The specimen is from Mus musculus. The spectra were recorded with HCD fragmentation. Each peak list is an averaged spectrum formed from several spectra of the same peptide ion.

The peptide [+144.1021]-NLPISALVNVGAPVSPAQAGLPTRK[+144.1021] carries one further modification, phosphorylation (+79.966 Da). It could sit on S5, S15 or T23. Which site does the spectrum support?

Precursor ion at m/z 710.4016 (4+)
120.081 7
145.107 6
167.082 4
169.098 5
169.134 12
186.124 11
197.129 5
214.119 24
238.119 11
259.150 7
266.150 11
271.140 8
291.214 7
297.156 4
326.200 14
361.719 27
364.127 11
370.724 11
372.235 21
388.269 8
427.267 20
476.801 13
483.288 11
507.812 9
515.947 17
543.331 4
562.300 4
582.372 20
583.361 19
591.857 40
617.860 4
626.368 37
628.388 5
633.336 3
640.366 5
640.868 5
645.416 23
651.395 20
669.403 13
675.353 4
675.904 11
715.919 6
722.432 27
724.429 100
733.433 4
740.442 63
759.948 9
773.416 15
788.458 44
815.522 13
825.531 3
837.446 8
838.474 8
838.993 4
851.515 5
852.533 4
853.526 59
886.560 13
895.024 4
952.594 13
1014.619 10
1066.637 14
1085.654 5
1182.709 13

Compatible with y10^2+ at 591.857, y4 at 645.416 and y6 at 815.522: S15. Not compatible: T23. y13^3+ at 515.947, b6 at 740.442 and b7 at 853.526 can be explained by S15 but not by S5. The site is S15, and the peptide is written [+144.1021]-NLPISALVNVGAPVS[+79.9663]PAQAGLPTRK[+144.1021].

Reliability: 99%
What each peak is: y1 = 291.214, y4 = 645.416, y6 = 815.522, y7 = 886.560, y8 = 1014.619, y8^2+ = 507.812, y9 = 1085.654, y9^2+ = 543.331, y10 = 1182.709, y10^2+ = 591.857, y11^2+ = 675.353, y13^2+ = 773.416, y13^3+ = 515.947, y15^2+ = 837.446, b1 = 259.150, b2 = 372.235, b4 = 582.372, b5 = 669.403, b6 = 740.442, b7 = 853.526, b8 = 952.594, b9 = 1066.637, y4-NH3 = 628.388, y11-H3PO4^2+ = 626.368, y12-H3PO4^2+ = 675.904, y13-H3PO4^2+ = 724.429, y14-H3PO4^2+ = 759.948, y15-H3PO4^2+ = 788.458, b5-H2O = 651.395, b6-H2O = 722.432, a7 = 825.531, AP internal = 169.098, PV-CO internal = 169.134, VN-CO internal = 186.124, PV internal = 197.129, VN internal = 214.119, NVG internal = 271.140, PAQ internal = 297.156, PVS[+79.9663] internal = 364.127, intact tag = 145.107